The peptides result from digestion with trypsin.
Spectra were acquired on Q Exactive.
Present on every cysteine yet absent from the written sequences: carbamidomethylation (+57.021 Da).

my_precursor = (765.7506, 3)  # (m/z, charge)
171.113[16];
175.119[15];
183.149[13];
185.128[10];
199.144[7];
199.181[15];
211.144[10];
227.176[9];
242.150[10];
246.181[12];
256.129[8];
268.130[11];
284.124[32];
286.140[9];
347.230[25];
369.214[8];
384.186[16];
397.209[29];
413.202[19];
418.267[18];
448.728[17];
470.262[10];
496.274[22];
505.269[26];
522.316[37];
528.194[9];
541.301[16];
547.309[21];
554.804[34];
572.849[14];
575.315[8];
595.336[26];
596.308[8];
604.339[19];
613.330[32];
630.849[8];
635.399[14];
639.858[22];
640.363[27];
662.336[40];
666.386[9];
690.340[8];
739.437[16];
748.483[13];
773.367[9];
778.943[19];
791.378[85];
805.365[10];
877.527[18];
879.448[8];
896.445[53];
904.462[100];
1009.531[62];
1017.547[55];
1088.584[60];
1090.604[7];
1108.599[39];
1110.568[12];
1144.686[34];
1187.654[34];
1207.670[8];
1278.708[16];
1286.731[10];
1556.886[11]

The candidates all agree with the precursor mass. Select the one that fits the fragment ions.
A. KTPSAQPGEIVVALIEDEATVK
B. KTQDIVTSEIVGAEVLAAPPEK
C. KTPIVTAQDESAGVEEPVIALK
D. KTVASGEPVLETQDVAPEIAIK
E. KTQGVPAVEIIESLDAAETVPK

A = KTPSAQPGEIVVALIEDEATVK.

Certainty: 0.99
Peak labels: 246.181 y2 | 347.230 y3 | 418.267 y4 | 547.309 y5 | 662.336 y6 | 791.378 y7 | 904.462 y8 | 1017.547 y9 | 1088.584 y10 | 1187.654 y11 | 1286.731 y12 | 613.330 b6 | 896.445 b9 | 448.728 b9^2 | 1009.531 b10 | 505.269 b10^2 | 1108.599 b11 | 554.804 b11^2 | 1207.670 b12 | 604.339 b12^2 | 1278.708 b13 | 639.858 b13^2 | 773.367 y7-H2O | 397.209 b4-NH3 | 596.308 b6-NH3 | 595.336 b12-H2O^2 | 630.849 b13-H2O^2 | 171.113 internal VA | 185.128 internal AL | 199.144 internal VV | 199.181 internal LI-CO | 227.176 internal LI | 256.129 internal PSA | 268.130 internal TPS-H2O | 284.124 internal PGE | 286.140 internal TPS | 384.186 internal PSAQ | 496.274 internal PGEIV | 640.363 b13^2 iso1